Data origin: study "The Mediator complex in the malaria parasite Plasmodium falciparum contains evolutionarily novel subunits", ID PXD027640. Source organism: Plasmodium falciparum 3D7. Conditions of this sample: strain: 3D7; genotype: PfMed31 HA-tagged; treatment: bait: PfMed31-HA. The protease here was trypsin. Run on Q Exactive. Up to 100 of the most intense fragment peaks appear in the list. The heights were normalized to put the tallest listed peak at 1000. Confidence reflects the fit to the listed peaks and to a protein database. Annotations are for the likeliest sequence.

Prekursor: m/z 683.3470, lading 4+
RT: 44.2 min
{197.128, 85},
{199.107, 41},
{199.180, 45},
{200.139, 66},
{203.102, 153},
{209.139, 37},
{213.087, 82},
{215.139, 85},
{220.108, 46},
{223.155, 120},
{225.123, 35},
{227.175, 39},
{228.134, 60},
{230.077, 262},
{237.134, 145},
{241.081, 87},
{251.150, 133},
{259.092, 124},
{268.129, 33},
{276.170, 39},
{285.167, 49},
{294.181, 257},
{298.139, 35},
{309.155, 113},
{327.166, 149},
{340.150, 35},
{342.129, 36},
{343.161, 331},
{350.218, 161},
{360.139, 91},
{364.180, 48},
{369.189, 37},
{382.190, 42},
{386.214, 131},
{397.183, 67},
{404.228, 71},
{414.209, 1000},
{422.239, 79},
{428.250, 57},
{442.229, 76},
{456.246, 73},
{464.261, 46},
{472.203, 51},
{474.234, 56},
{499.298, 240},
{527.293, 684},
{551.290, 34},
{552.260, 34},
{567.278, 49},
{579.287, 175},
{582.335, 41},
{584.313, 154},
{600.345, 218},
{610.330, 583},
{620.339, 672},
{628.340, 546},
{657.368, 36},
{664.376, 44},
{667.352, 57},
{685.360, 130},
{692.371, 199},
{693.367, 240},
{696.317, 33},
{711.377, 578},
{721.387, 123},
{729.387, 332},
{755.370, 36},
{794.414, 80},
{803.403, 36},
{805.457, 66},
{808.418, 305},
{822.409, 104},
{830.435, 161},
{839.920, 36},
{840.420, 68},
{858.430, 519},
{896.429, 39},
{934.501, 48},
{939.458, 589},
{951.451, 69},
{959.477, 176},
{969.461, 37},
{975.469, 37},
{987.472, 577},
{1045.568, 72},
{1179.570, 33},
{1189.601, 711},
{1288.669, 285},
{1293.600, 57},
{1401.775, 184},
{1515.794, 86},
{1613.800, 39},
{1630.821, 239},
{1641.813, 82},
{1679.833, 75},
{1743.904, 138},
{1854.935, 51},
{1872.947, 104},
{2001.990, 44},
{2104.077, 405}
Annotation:
294.181  y2 +FK
422.239  y3 +Q
620.339  y5 +PT
721.387  y6 +T
808.418  y7 +S
939.458  y8 +M
1189.601  y10 +HI
1288.669  y11 +V
1515.794  y13 +NI
1630.821  y14 +D
1743.904  y15 +I
1872.947  y16 +E
2001.990  y17 +E
285.167  b3 +RAG
414.209  b4 +E
527.293  b5 +L
628.340  b6 +T
729.387  b7 +T
858.430  b8 +E
987.472  b9 +E
839.920  b15^2
276.170  y2-H2O
404.228  y3-H2O
692.371  y12-H2O^2
1613.800  y14-NH3
1854.935  y16-H2O
397.183  b4-NH3
610.330  b6-H2O
711.377  b7-H2O
840.420  b8-H2O
969.461  b9-H2O
386.214  a4
499.298  a5
600.345  a6
830.435  a8
959.477  a9
197.128  internal LT-H2O
199.107  internal TP
200.139  internal NI-CO
203.102  internal TT
209.139  internal VH-CO
215.139  internal LT
223.155  internal HI-CO
228.134  internal NI
230.077  internal DN
237.134  internal VH
241.081  internal EE-H2O
251.150  internal HI
259.092  internal EE
309.155  internal PTQ-H2O
327.166  internal PTQ
342.129  internal TEE-H2O
343.161  internal IDN
350.218  internal IVH
360.139  internal TEE
382.190  internal HIM
442.229  internal DNIV
456.246  internal IDNI
464.261  internal NIVH
472.203  internal EIDN
474.234  internal PTQF
Proposed peptide: RAGELTTEEIDNIVHIMSTPTQFK
Match confidence: confident
Elemental formula: C118H192N32O40S | Error: -3.9 ppm | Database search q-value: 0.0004 | Protein: 40S ribosomal protein S18, putative (PF3D7_1126200, Q8IIA2) | Protein's organism: Plasmodium falciparum